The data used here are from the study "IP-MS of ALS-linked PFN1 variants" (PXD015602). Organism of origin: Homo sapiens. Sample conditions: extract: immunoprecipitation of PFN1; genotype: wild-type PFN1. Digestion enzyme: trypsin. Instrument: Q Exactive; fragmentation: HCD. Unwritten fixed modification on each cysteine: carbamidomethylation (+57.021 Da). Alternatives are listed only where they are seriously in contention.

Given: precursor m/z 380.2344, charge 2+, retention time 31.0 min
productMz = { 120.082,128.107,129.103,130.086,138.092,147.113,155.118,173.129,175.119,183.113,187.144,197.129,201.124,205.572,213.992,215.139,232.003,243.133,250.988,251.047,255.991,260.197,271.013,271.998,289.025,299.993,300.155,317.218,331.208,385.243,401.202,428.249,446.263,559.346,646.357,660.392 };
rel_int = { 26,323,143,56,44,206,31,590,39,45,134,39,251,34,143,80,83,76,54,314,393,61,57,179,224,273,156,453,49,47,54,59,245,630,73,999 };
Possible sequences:
* VTLEGLK	99%
Modified residues: none; Theoretical neutral mass: 758.4538 Da; Intensity explained: 64%; Bond coverage: 6 of 6; From protein: Cytospin-B (SPECC1, Q5M775); Protein positions: 542-548; Taxon: Homo sapiens; Observed mass: 758.454 Da; Order taken from the database: none
Fragment assignments: [(147.113, "y1"), (260.197, "y2"), (317.218, "y3"), (446.263, "y4"), (559.346, "y5"), (660.392, "y6"), (201.124, "b2"), (129.103, "y1-H2O"), (130.086, "y1-NH3"), (428.249, "y4-H2O"), (183.113, "b2-H2O"), (173.129, "a2"), (187.144, "internal-TL-CO"), (197.129, "internal-TL-H2O"), (215.139, "internal-TL"), (243.133, "internal-LE"), (300.155, "internal-LEG"), (401.202, "internal-TLEG")]